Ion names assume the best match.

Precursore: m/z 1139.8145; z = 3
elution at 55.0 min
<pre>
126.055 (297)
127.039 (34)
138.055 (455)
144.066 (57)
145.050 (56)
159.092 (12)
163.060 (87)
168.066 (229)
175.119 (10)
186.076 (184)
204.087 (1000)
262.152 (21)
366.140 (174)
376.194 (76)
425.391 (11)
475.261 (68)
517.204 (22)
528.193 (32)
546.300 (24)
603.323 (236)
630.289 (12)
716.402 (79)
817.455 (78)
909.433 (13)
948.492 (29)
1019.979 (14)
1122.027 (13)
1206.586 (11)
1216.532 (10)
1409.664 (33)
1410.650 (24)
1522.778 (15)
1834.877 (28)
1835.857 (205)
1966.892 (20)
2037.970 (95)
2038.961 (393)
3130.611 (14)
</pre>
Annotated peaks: y1 at 175.119; y2 at 262.152; y3 at 376.194; y4 at 475.261; y5 at 546.300; y6 at 603.323; y7 at 716.402; y8 at 817.455; y9 at 948.492; y12 at 1206.586; b4 at 517.204; b5 at 630.289; b11-NH3 at 1216.532; HexNAc fragment at 138.055; HexNAc fragment at 144.066; HexNAc-2H2O at 168.066; HexNAc-H2O at 186.076; HexNAc at 204.087; HexHexNAc at 366.140; Hex2HexNAc at 528.193; Y1^2 at 1019.979; Y0 at 1835.857; Y1 at 2038.961; imm. W at 159.092
Best candidate: WTNDLGSN[+1581.5551]MTIGAVNSR
P(correct): 90%
Chemical formula: C136H221N27O72S | Bond coverage: 11 of 16 | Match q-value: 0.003 | From protein: Avidin (AVD, P02701) | Organism: Gallus gallus | Observed mass: 3416.422 Da

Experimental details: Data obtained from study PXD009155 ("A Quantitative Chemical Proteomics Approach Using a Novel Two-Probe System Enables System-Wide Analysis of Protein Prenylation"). Species listed for the study: Homo sapiens and Mus musculus. Proteins were digested with trypsin. What were the spectra measured on? Q Exactive.